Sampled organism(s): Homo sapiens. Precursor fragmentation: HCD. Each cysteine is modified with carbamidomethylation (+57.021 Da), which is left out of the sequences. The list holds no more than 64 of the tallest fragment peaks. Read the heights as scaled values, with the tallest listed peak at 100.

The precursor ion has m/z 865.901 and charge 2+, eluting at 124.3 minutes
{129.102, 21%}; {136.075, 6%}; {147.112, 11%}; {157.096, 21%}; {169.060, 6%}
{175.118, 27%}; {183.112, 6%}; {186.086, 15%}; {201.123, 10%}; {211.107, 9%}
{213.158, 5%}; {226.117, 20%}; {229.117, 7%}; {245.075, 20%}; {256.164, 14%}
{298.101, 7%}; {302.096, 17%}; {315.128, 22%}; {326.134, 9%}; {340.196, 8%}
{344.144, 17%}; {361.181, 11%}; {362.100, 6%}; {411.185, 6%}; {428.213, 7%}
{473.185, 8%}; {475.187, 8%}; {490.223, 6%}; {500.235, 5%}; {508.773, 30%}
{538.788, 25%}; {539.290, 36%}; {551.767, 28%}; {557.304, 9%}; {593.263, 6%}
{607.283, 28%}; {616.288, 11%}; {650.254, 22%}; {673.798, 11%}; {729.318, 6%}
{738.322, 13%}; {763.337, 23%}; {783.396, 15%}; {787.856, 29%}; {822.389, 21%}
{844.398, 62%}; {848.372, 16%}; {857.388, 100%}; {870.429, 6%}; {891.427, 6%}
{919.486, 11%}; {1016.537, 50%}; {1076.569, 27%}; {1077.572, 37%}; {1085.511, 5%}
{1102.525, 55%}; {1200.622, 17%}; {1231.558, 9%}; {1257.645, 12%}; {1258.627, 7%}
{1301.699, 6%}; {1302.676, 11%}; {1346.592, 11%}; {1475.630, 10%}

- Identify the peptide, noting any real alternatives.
  [+43.0058]-IVEDEPNKICEADR
Match probability: 99%

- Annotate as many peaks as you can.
  p-NH3²⁺ = 857.388; y9 = 1102.525; y13²⁺ = 787.856; y9²⁺ = 551.767; y10-H2O²⁺ = 607.283; y1 = 175.118; y6 = 763.337; y5 = 650.254; a1 = 129.102; b1 = 157.096; ED internal = 245.075; VED internal = 344.144; b2 = 256.164; y12²⁺ = 738.322; y11 = 1346.592; y10²⁺ = 616.288; y11²⁺ = 673.798; y3 = 361.181; VE-CO internal = 201.123; y12 = 1475.630; VED-H2O internal = 326.134; VE-H2O internal = 211.107; y10 = 1231.558; VEDE internal = 473.185; PNK internal = 340.196; VE internal = 229.117; y7 = 891.427; y4 = 490.223; y12-H2O²⁺ = 729.318; b4 = 500.235

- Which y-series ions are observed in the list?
  y1, y3, y4, y5, y6, y7, y9, y10, y11, y12 and y13.